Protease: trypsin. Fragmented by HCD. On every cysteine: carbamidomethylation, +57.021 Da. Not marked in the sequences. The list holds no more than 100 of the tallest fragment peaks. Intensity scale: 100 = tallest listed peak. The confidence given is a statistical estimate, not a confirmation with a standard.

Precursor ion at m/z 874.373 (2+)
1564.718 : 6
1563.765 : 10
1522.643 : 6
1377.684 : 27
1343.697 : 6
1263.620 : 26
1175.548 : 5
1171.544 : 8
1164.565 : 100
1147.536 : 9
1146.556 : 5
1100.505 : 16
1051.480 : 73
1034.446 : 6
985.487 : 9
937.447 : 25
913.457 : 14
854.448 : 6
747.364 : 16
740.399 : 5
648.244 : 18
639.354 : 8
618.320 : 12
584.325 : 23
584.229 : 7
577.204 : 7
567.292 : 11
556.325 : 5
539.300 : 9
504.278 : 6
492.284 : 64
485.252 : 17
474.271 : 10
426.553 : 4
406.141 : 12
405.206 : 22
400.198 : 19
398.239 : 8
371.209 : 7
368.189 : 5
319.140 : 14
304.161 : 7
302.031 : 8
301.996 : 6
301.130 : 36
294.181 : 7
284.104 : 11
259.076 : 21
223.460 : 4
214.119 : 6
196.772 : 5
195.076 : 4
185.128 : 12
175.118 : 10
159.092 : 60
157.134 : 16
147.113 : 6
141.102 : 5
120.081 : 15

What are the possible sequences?
[Gln->pyro-Glu]-QM[Oxidation]FGNADMNTFPTFK (probable)

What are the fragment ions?
147.113 → y1+
294.181 → y2+
492.284 → y4+
639.354 → y5+
740.399 → y6+
854.448 → y7+
985.487 → y8+
1100.505 → y9+
1171.544 → y10+
259.076 → b2+
406.141 → b3+
577.204 → b5+
648.244 → b6+
474.271 → y4-H2O+
195.076 → b2-CH4SO+
319.140 → int(FGN)
120.081 → imm. F

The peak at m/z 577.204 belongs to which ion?
The peak at m/z 577.204 belongs to b5+, i.e. the first 5 residues (QMFGN), charge 1+.

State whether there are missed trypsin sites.
No missed sites.